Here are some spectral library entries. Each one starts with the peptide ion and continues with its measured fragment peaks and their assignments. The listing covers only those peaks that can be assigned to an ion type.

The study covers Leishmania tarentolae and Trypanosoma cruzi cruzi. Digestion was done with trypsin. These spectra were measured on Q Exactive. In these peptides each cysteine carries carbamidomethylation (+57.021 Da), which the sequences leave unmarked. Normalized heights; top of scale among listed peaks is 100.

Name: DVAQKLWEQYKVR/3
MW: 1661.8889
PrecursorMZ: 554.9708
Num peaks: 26
136.08 5 imm(Y)
159.09 5 imm(W)
175.12 9 y1
187.11 100 a2
200.10 13 int. AQ
215.10 24 b2
274.19 6 y2
286.14 3 b3
328.20 4 int. AQK
402.28 6 y3
441.28 8 int. AQKL
483.60 4 y11^3+
504.77 7 y7^2+
561.30 5 y8^2+
565.34 11 y4
625.35 21 y9^2+
655.38 5 b6
680.38 6 y10-H2O^2+
680.87 9 y10-NH3^2+
689.38 7 y10^2+
693.40 17 y5
724.90 28 y11^2+
822.44 24 y6
1008.53 32 y7
1121.61 25 y8
1249.71 7 y9
Probability: 99%

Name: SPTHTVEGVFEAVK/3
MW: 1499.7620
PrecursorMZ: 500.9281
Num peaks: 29
110.07 31 imm(H)
120.08 96 imm(F)
129.10 100 y1-H2O
130.09 16 y1-NH3
147.11 46 y1
157.10 33 a2
239.11 14 int. TH
246.18 27 y2
277.12 39 int. FE
297.17 9 y5^2+
317.22 35 y3
348.15 44 int. FEA
376.68 8 b7^2+
405.19 9 b8^2+
423.20 13 b4
428.25 19 y4-H2O
437.21 12 int. PTHT
446.26 41 y4
506.24 27 b5-H2O
524.25 38 b5
593.33 100 y5
599.31 14 y11-H2O^2+
605.30 27 b6-H2O
692.39 14 y6
749.42 46 y7
791.37 28 b8-H2O
809.38 39 b8
878.45 28 y8
1078.59 11 y10
Probability: 99%

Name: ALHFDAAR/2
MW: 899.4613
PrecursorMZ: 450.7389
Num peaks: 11
86.10 42 imm(L/I)
88.04 7 imm(D)
110.07 100 imm(H)
112.09 9 imm(R-NH3)
120.08 11 imm(F)
157.13 18 a2
175.12 28 y1
317.19 17 y3
322.19 13 b3
432.22 21 y4
579.29 43 y5
Probability: 95%

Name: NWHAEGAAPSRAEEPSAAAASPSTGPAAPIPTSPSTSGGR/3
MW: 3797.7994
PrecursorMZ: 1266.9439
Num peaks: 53
420.18 6 b3-H2O
438.19 17 b3
473.73 6 y10^2+
509.23 10 b4
638.27 10 b5
661.33 16 y7
695.29 4 b6
698.36 5 y15^2+
748.36 8 y8
753.84 4 b14^2+
766.33 9 b7
837.37 17 b8
845.88 4 b16^2+
869.45 19 y19^2+
872.40 6 b17-H2O^2+
881.41 11 b17^2+
912.95 6 y20^2+
916.92 14 b18^2+
946.46 80 y10
952.44 22 b19^2+
987.96 19 b20^2+
1022.47 13 b21-H2O^2+
1031.47 21 b21^2+
1156.60 100 y12
1165.04 4 b24-H2O^2+
1193.54 4 b25-H2O^2+
1202.56 9 b25^2+
1227.63 16 y13
1286.60 13 b27^2+
1313.62 5 b28-NH3^2+
1322.12 31 b28^2+
1370.64 4 b29^2+
1377.63 5 b13
1395.72 25 y15
1427.19 12 b30^2+
1452.75 22 y16
1481.73 16 y32^2+
1506.67 16 b14
1517.25 12 y33^2+
1581.28 12 y35^2+
1640.83 7 y18
1645.80 13 y36^2+
1681.32 22 y37^2+
1737.88 47 y19
1761.80 6 b17
1824.92 18 y20
1832.82 6 b18
1895.96 6 y21
1903.87 8 b19
1966.98 4 y22
1974.92 12 b20
2043.93 8 b21-H2O
2061.95 19 b21
Probability: 99%

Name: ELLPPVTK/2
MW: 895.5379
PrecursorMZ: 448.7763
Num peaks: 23
70.07 25 imm(P)
72.08 6 imm(V)
84.04 3 imm(E-H2O)
84.08 9 imm(K-NH3)
86.10 100 imm(L/I)
102.05 3 a1
129.10 11 y1-H2O
130.09 2 y1-NH3
147.11 5 y1
183.15 4 int. LP-CO
197.13 18 int. PV
211.14 4 int. LP
215.14 46 a2
225.12 5 b2-H2O
243.13 21 b2
248.16 7 y2
271.17 36 y5^2+
294.18 3 int. PPV
395.23 5 int. PPVT
444.28 26 y4
523.32 7 y5-H2O
541.33 98 y5
654.42 11 y6
Probability: 99%